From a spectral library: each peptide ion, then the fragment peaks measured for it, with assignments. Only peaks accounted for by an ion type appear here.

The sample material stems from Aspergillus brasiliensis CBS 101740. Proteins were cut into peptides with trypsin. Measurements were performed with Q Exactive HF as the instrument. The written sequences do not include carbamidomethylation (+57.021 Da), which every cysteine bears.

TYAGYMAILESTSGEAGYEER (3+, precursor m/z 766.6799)
161.092 8 ST-CO internal
171.077 6 ST-H2O internal
175.119 22 y1
189.087 6 ST internal
215.140 11 LE-CO internal
221.091 5 GY internal
237.123 100 a2
243.134 13 LE internal
265.119 33 b2
274.104 5 SGE internal
292.130 13 YAG internal
304.162 22 y2
336.154 9 b3
352.130 7 GYM internal
423.172 7 AGYM internal
433.203 12 y3
538.227 10 b5-H2O
596.270 13 y4
653.287 63 y5
669.270 7 b6-H2O
724.324 45 y6
740.304 21 b7-H2O
758.312 13 b7
853.377 28 y7
871.400 12 b8
910.388 68 y8
997.419 60 y9
1098.461 27 y10
1185.496 29 y11
1296.527 7 y12-H2O
1314.549 14 y12
Match probability: 0.99

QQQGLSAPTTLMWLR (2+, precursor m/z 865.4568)
175.119 8 y1
186.087 5 QG internal
239.114 32 b2-H2O
240.097 30 b2-NH3
257.124 14 b2
288.203 5 y2
299.173 5 QGL internal
367.173 10 b3-H2O
368.154 29 b3-NH3
385.182 5 b3
424.193 8 b4-H2O
425.178 66 b4-NH3
474.280 8 y3
509.281 10 y8++
537.278 9 b5-H2O
538.266 7 b5-NH3
605.325 8 y4
718.413 6 y5
819.446 6 y6
856.452 41 parent-H2O++
920.488 4 y7
1017.552 100 y8
1088.591 40 y9
1175.621 85 y10
1288.699 12 y11
1345.731 36 y12
1456.771 11 y13-NH3
1473.778 34 y13
Match probability: 0.99

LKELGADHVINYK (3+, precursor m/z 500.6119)
110.071 21 Imm-H
129.102 100 y1-H2O
130.087 8 y1-NH3
136.075 63 Imm-Y
147.112 15 y1
310.174 8 y2
387.214 7 y6++
508.762 8 y9++
537.304 9 y4
636.376 6 y5
773.425 8 y6
864.450 5 b8
Match probability: 0.99

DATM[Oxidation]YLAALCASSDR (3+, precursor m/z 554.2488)
133.043 42 Imm-C(cam)
136.076 29 Imm-Y
159.076 16 a2
175.118 61 y1
377.181 15 y3
464.211 67 y4
535.246 86 y5
678.250 12 y6-NH3
695.273 100 y6
764.334 25 b7-H2O
782.339 20 b7
808.360 23 y7
Match probability: 0.99

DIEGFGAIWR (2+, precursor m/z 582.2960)
86.097 14 Imm-L/I
102.055 4 Imm-E
120.081 12 Imm-F
159.092 2 Imm-W
175.119 11 y1
201.123 100 a2
229.118 22 b2
243.134 2 IE internal
333.155 2 GFGA internal
344.171 6 y2-NH3
358.158 3 b3
361.198 8 y2
474.280 8 y3
545.318 2 y4
602.340 27 y5
749.407 7 y6
806.430 39 y7
917.455 7 y8-H2O
935.472 33 y8
Match probability: 0.99